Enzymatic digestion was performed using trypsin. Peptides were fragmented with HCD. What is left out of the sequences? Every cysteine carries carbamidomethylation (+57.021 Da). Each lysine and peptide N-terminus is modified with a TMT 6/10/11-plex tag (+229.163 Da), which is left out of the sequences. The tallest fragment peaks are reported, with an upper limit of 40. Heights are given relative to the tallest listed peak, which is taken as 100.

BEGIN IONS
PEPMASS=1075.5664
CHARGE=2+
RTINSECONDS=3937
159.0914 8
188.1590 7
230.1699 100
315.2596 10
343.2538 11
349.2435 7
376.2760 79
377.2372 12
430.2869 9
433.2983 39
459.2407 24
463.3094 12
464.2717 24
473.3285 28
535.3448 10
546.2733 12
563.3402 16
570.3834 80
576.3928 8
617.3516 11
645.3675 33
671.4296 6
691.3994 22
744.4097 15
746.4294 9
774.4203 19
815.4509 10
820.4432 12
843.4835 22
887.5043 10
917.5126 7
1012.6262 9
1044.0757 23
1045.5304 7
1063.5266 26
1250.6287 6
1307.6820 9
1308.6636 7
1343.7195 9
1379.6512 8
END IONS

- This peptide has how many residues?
  Length: 14 residues.

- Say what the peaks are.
  159.0914 = imm W | 230.1699 = tag ion | 349.2435 = a1 | 376.2760 = y1 | 377.2372 = b1 | 464.2717 = b2 | 473.3285 = y2 | 535.3448 = a3 | 563.3402 = b3 | 570.3834 = y3 | 671.4296 = y4 | 691.3994 = b4 | 820.4432 = b5 | 1063.5266 = b7

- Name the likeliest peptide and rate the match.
  1) FSVQEQDWETTPPK (99%)
Further peaks fit a co-eluting peptide: NDSVVAGGGAIEM[Oxidation]ELSK, charge 2, m/z 1076.07; its peaks: 459.2407 = b2 | 463.3094 = y2 | 546.2733 = b3 | 576.3928 = y3 | 744.4097 = b5 | 815.4509 = b6